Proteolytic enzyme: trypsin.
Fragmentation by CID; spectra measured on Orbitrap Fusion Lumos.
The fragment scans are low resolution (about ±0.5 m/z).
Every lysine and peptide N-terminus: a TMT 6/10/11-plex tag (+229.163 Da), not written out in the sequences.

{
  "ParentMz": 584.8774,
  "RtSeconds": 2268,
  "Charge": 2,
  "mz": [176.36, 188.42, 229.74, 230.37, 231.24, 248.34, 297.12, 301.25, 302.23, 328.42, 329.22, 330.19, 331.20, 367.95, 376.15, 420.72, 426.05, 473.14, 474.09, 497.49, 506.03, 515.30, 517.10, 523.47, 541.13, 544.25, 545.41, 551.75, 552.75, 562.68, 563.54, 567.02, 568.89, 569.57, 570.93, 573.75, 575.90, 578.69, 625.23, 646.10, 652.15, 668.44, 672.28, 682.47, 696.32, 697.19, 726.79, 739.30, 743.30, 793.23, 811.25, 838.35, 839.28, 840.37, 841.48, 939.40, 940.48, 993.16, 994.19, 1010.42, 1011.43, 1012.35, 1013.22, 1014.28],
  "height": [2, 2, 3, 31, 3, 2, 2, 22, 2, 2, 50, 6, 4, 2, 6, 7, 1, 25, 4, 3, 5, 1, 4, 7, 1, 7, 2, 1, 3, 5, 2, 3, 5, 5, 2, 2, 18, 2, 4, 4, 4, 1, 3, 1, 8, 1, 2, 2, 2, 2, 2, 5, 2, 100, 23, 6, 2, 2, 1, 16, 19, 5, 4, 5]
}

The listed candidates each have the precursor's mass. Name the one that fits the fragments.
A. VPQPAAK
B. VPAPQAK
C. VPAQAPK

Best fit: C
Number of matched b and y ions: 7 for A, 9 for B and 13 for C.

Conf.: secure, 99%
Fragment matches:
ion	m/z
y1	376.15
y2	473.14
y3	544.25
y4	672.28
y5	743.30
y6	840.37
y6++	420.72
b1	329.22
b4	625.23
b5	696.32
a1	301.25
precursor-H2O++	575.90
y2 iso1	474.09
y3 iso1	545.41
b5 iso1	697.19
y6 iso1	841.48